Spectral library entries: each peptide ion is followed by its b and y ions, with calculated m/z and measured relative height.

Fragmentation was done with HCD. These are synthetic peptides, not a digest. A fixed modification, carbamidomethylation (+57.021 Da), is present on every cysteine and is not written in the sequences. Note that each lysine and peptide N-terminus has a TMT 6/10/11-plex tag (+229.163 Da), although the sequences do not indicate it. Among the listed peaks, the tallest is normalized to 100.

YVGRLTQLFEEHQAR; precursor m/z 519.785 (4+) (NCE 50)
175.119	100	y1
246.156	41	y2
256.140	16	y4++
353.216	35	b4++
374.215	61	y3
393.234	49	b1
409.758	7	b5++
460.282	19	b6++
492.302	28	b2
511.274	34	y4
524.311	50	b7++
549.323	17	b3
580.853	8	b8++
640.316	12	y5
654.387	5	b9++
705.424	7	b4
769.359	10	y6
916.427	5	y7
919.556	7	b6
1047.615	7	b7

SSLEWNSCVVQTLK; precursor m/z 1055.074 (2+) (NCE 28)
317.202	19	b1
376.276	100	y1
404.234	21	b2
489.360	33	y2
517.318	39	b3
590.407	54	y3
646.361	95	b4
718.466	61	y4
817.534	43	y5
832.440	43	b5
916.603	15	y6
946.483	37	b6
1033.515	31	b7
1076.634	22	y7
1163.666	32	y8
1193.546	17	b8
1277.708	36	y9
1292.614	32	b9
1391.683	35	b10
1463.788	33	y10
1519.741	14	b11
1592.830	12	y11
1620.789	7	b12
1705.914	5	y12
1733.873	8	b13
1792.947	4	y13

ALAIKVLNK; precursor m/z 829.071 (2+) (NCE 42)
301.207	77	b1
376.276	35	y1
414.291	68	b2
478.339	11	b5++
485.328	100	b3
490.319	30	y2
527.873	8	b6++
530.368	7	y5++
584.415	4	b7++
586.910	5	y6++
598.413	40	b4
603.403	29	y3
622.429	4	y7++
641.437	7	b8++
678.971	5	y8++
702.471	22	y4
955.670	33	b5
1054.739	15	b6
1059.729	13	y5
1167.823	8	b7
1172.813	6	y6
1243.850	7	y7
1281.866	6	b8
1356.934	3	y8

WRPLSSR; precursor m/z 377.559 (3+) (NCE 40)
175.119	100	y1
262.151	11	y2
280.164	4	y5++
286.679	8	b2++
335.205	7	b3++
349.183	58	y3
358.214	9	y6++
391.747	3	b4++
416.250	27	b1
435.263	3	b5++
462.267	33	y4
559.320	83	y5

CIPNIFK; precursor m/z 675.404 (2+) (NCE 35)
376.276	26	y1
390.201	100	b1
424.266	3	y5++
480.808	2	y6++
503.285	63	b2
523.344	25	y2
600.338	1	b3
636.428	8	y3
714.381	10	b4
750.471	6	y4
827.465	8	b5
847.524	82	y5
960.608	10	y6
974.533	4	b6

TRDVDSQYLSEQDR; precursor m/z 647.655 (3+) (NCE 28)
175.119	24	y1
301.677	18	b3++
408.724	100	b5++
418.204	6	y3
516.270	18	b7++
597.801	18	b8++
634.279	18	y5
654.343	18	b9++
747.363	6	y6
762.381	6	b11++
883.923	18	b13++
1125.517	12	y9

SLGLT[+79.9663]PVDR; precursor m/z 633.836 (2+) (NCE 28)
175.119	28	y1
290.146	8	y2
317.202	5	b1
430.286	6	b2
486.267	100	y4
600.392	8	b4
781.406	3	b5
977.527	3	b7
1092.554	4	b8

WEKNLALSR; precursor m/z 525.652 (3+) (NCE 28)
175.119	70	y1
262.151	5	y2
416.250	10	b1
446.272	16	y4
451.779	23	b3++
508.800	41	b4++
515.832	44	y7++
545.292	19	b2
559.356	11	y5
565.342	45	b5++
580.353	36	y8++
600.861	100	b6++
657.403	87	b7++
673.399	66	y6
700.919	84	b8++

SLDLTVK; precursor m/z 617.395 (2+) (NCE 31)
317.202	24	b1
376.276	41	y1
430.286	16	b2
475.344	19	y2
545.313	100	b3
576.392	26	y3
658.397	18	b4
689.476	76	y4
759.445	17	b5
804.503	18	y5
858.513	14	b6
917.587	13	y6